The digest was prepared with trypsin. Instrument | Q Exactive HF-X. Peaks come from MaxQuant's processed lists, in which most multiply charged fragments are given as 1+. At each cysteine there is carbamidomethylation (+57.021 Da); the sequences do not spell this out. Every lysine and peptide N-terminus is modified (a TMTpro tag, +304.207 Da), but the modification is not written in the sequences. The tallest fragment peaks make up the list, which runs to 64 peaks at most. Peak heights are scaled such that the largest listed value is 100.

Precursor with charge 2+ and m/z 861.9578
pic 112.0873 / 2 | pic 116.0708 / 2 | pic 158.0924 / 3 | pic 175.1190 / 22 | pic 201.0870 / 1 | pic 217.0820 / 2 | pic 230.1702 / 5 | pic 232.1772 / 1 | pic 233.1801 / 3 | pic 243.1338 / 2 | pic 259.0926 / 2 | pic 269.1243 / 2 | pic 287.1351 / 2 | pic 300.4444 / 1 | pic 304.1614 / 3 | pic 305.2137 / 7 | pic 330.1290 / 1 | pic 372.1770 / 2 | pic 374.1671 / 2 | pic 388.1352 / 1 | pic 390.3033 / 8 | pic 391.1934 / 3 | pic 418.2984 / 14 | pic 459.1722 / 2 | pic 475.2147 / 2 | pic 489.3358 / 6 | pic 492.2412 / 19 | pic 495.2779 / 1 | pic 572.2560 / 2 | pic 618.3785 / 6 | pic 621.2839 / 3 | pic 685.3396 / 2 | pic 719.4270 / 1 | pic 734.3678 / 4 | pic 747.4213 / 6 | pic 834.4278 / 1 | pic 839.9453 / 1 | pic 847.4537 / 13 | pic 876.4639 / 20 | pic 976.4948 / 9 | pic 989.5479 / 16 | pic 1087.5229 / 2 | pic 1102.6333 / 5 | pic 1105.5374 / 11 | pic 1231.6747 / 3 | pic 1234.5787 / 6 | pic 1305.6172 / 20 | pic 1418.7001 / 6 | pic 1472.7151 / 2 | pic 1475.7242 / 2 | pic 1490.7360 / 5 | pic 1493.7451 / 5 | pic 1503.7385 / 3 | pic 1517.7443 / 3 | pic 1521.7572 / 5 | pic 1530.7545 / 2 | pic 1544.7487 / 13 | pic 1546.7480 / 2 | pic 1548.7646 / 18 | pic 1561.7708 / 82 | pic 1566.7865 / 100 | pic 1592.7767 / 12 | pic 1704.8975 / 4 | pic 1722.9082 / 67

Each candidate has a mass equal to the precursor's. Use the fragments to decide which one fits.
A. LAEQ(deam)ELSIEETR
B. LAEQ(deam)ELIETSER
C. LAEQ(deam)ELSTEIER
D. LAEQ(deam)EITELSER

Chosen: B (LAEQ(deam)ELIETSER). b and y ions matched to peaks: 13 for A, 19 for B, 14 for C and 15 for D.

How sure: 0.99
Labelled peaks: 1722.9082 is precursor, 175.1190 is y1, 876.4639 is b5, 1305.6172 is y11, 492.2412 is y4, 989.5479 is b6, 418.2984 is b1, 847.4537 is y7, 1105.5374 is y9, 976.4948 is y8, 390.3033 is a1, 305.2137 is intact tag, 1234.5787 is y10, 618.3785 is b3, 489.3358 is b2, 747.4213 is b4, 1102.6333 is b7, 734.3678 is y6, 391.1934 is y3, 1231.6747 is b8, 621.2839 is y5, 158.0924 is y1-NH3, 304.1614 is y2, 112.0873 is imm(R-NH3), 374.1671 is y3-NH3, 459.1722 is internal AEQ(deam)E, 475.2147 is y4-NH3, 287.1351 is y2-NH3, 372.1770 is internal Q(deam)EL, 1087.5229 is y9-H2O, 388.1352 is internal EQ(deam)E, 330.1290 is internal AEQ(deam), 719.4270 is a4